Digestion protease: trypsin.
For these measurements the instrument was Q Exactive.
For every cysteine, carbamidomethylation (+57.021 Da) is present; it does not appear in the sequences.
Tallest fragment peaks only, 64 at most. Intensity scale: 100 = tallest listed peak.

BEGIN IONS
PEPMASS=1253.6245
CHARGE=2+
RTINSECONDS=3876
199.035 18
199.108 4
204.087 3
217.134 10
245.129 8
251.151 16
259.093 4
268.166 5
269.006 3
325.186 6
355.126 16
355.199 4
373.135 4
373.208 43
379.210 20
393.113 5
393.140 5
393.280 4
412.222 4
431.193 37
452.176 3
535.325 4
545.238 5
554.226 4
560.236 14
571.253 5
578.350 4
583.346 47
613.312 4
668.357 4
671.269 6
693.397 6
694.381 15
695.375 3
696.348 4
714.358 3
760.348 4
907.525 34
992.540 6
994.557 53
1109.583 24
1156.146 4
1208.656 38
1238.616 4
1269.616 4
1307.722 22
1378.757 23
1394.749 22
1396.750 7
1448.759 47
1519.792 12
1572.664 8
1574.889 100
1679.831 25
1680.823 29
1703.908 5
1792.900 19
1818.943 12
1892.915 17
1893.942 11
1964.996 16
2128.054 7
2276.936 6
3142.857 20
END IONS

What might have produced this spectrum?
EENPFADEPVAVVDSPVQPLPEK (almost certain)

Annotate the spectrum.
{"int PF-CO": 217.134, "int PF": 245.129, "b(2)+": 259.093, "int PVA": 268.166, "int PVQ": 325.186, "b(3)-H2O+": 355.126, "y(3)-H2O+": 355.199, "b(3)+": 373.135, "y(3)+": 373.208, "int SPVQ": 412.222, "int PFAD": 431.193, "b(4)-H2O+": 452.176, "int PVQPL": 535.325, "int PFADE": 560.236, "y(5)+": 583.346, "b(6)-NH3+": 671.269, "y(6)-H2O+": 693.397, "y(6)-NH3+": 694.381, "y(8)+": 907.525, "y(9)+": 994.557, "y(10)+": 1109.583, "y(11)+": 1208.656, "y(12)+": 1307.722, "y(13)+": 1378.757, "y(15)+": 1574.889, "y(16)+": 1703.908, "y(17)+": 1818.943}